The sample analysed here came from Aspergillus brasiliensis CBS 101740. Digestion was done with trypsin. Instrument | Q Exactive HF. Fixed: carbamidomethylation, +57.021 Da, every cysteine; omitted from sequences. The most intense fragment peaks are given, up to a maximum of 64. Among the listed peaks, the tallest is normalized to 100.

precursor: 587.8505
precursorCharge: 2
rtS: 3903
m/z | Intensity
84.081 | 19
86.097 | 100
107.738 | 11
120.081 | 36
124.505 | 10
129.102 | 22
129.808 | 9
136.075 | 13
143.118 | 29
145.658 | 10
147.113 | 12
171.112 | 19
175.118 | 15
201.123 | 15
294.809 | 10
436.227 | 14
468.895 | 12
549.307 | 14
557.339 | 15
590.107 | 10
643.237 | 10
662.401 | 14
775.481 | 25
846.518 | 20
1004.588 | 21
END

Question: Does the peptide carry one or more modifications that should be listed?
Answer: The answer is no.

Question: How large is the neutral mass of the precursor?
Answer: 1173.686 Da, i.e. (m/z − 1.00728) × 2.

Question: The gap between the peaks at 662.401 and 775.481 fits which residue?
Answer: The gap comes to 113.080. The residue that fits is leucine or isoleucine (L/I), residue mass 113.084.

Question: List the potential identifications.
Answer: VAGTALLLFNR
Certainty: confident, 99%

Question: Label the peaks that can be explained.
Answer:
imm. L/I 86.10
imm. F 120.08
a2+ 143.12
b2+ 171.11
y1+ 175.12
y3+ 436.23
y5+ 662.40
y6+ 775.48
y7+ 846.52
y9+ 1004.59

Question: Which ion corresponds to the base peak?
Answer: m/z 86.097 represents imm. L/I, namely the immonium ion of leucine or isoleucine.

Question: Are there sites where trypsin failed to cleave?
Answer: Missed sites: 0.

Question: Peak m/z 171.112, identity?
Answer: m/z 171.112 represents b2+, namely the first 2 residues (VA), charge 1+.

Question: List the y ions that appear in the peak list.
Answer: y1, y3, y5, y6, y7 and y9.